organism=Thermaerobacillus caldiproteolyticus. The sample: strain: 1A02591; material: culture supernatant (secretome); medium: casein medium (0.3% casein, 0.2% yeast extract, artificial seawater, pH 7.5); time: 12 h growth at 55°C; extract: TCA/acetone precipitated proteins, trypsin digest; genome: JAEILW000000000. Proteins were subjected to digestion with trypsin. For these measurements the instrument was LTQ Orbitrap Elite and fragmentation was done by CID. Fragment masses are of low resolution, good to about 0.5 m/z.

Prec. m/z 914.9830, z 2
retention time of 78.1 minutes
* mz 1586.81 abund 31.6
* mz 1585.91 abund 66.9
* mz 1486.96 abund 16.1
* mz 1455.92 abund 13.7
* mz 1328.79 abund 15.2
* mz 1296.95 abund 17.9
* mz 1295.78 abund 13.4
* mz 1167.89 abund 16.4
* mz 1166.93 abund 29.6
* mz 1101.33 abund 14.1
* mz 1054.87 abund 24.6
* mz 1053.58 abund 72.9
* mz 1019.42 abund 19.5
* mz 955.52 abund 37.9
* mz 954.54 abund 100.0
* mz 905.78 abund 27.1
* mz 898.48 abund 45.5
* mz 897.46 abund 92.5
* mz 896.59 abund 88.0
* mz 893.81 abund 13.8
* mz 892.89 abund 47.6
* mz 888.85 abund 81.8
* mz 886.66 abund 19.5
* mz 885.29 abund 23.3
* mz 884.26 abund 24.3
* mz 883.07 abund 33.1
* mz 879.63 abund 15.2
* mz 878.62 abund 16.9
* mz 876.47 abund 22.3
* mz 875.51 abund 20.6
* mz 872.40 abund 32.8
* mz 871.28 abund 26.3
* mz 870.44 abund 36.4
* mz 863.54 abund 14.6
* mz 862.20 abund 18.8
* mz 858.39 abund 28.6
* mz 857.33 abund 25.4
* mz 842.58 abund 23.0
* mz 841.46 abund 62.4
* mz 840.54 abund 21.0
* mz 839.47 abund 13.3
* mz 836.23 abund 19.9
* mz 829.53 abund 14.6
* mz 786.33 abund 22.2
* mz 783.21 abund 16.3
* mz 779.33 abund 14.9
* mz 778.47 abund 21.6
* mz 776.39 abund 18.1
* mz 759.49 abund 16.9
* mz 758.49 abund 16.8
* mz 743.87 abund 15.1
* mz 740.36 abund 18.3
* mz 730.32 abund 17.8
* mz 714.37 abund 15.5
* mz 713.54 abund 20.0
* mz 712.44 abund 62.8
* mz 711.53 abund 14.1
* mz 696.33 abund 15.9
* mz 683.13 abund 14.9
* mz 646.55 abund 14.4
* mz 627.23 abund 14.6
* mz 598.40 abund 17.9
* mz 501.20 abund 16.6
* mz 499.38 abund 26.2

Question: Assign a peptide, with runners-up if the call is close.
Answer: ASNTC[Carbamidomethyl]ELVLENVRVPK (prob. 0.99)

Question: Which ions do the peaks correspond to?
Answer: y4 499.38, y5 598.40, y6 712.44, y6 isotope 713.54, b7 776.39, y14^2+ 836.23, y7 841.46, y7 isotope 842.58, b8-H2O 857.33, b8-NH3 858.39, b8 875.51, prec-H2O^2+ 905.78, y8 954.54, y8 isotope 955.52, y9 1053.58, y10 1166.93, y10 isotope 1167.89, y11 1295.78, y12 1455.92, b14 1585.91, b14 isotope 1586.81

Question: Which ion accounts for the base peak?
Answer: Identity of m/z 954.54: y8 - the last 8 residues (LENVRVPK), charge 1+.

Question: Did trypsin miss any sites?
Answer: The chain stayed uncut after R13, which makes 1.